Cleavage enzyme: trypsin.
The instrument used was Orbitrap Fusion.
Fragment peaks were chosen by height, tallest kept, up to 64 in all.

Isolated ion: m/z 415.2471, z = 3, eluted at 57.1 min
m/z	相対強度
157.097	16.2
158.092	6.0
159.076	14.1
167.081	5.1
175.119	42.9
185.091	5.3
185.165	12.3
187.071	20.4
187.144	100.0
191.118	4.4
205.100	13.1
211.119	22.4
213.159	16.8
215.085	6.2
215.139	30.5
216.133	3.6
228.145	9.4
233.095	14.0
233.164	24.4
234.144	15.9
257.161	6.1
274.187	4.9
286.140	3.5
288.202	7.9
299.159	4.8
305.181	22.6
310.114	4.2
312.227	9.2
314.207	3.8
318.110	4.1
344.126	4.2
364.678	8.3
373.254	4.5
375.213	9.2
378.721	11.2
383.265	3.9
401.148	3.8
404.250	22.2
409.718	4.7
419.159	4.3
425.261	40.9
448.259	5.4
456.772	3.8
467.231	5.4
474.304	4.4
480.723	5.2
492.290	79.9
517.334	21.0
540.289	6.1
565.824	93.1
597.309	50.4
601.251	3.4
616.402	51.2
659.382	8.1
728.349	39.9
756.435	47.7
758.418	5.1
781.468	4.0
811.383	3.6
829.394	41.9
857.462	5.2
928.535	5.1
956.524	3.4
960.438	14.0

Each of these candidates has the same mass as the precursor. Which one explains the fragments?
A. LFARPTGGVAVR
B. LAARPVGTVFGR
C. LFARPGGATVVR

The answer is C, LFARPGGATVVR.

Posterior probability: 0.99
Interpreted peaks:
y1-NH3: 158.092
y1: 175.119
a2: 233.164
y2-NH3: 257.161
y2: 274.187
y3: 373.254
int. FAR: 375.213
y8++: 378.721
y9-NH3++: 448.259
y9++: 456.772
y4: 474.304
y10++: 492.290
y11++: 565.824
y7: 659.382
y8: 756.435
Apparently also in the isolation window: VGEMTMGDHLR (3+), giving b2 157.097, b3 286.140, y2 288.202, y3 425.261, y4 540.289, y5 597.309, y6 728.349, y7 829.394, y8 960.438